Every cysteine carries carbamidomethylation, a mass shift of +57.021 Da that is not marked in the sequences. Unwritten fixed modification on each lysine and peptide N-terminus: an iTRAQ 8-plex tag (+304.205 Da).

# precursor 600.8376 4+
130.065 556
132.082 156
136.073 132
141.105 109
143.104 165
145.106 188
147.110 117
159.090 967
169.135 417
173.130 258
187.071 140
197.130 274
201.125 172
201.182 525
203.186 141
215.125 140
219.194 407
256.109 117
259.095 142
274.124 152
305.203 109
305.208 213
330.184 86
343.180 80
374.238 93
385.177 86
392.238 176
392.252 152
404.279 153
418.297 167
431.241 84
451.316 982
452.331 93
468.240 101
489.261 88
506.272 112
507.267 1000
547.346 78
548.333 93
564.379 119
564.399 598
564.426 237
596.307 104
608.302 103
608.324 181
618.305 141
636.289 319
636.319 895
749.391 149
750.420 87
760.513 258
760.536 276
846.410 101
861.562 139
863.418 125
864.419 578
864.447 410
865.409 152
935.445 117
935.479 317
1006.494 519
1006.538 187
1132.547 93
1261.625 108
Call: SDELDAAWSLFTPVLK
Conf.: 99%
PTMs: only the fixed ones
Molecular formula: C97[13C]14H174N24[15N]2O32
Precursor error: +0.6 ppm
Share of listed intensity explained: 47%
Cleavages seen: 11 of 15
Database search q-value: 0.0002
From protein: Glucose-6-phosphate 1-dehydrogenase (Ahy_A04g017237, A0A445DAE4)
Species: Arachis hypogaea
Explained peaks: 159.090 = imm. W, 187.071 = DA internal, 305.208 = cleaved tag, 392.238 = b1, 451.316 = y1, 489.261 = b2-H2O, 507.267 = b2, 564.399 = y2, 608.324 = a3, 618.305 = b3-H2O, 636.319 = b3, 749.391 = b4, 760.513 = y4, 846.410 = b5-H2O, 861.562 = y5, 864.419 = b5, 935.445 = b6, 1006.494 = b7

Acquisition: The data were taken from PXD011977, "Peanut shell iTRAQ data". Sample: Arachis hypogaea. Sample conditions: run type: fraction series; material: shell; extract: high-pH reversed-phase peptide fraction; itraq channels: mixed treatment conditions. Digestion: trypsin. Instrument = TripleTOF 5600.